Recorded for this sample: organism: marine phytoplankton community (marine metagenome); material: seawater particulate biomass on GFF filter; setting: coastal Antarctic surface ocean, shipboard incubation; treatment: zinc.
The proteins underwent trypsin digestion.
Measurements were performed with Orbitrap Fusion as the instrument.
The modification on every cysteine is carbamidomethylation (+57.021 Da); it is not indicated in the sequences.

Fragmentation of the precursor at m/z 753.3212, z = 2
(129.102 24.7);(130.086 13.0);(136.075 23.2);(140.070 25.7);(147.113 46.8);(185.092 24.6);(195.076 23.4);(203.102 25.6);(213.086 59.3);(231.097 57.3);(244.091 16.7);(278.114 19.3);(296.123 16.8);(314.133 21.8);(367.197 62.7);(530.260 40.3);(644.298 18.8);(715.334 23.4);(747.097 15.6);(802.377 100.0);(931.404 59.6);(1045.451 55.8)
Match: ETTENESANYGYK - very strong, 99%
Mods: none | Molecular formula: C63H92N16O27 | Calculated mass: 1504.6318 Da | Precursor error: -2.6 ppm | Matched intensity: 86% | Cleavages seen: 9 of 12 | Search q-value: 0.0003 | Order not fixed by the main ion series: E1-T2, T3-E4, G11-Y12
Labelled peaks:
- y(1)-H2O, 129.102
- y(1)-NH3, 130.086
- Y immonium, 136.075
- y(1), 147.113
- a(2), 203.102
- b(2)-H2O, 213.086
- b(2), 231.097
- internal-EN, 244.091
- internal-NY, 278.114
- b(3)-H2O, 314.133
- y(3), 367.197
- y(4), 530.260
- y(5), 644.298
- y(6), 715.334
- y(7), 802.377
- y(8), 931.404
- y(9), 1045.451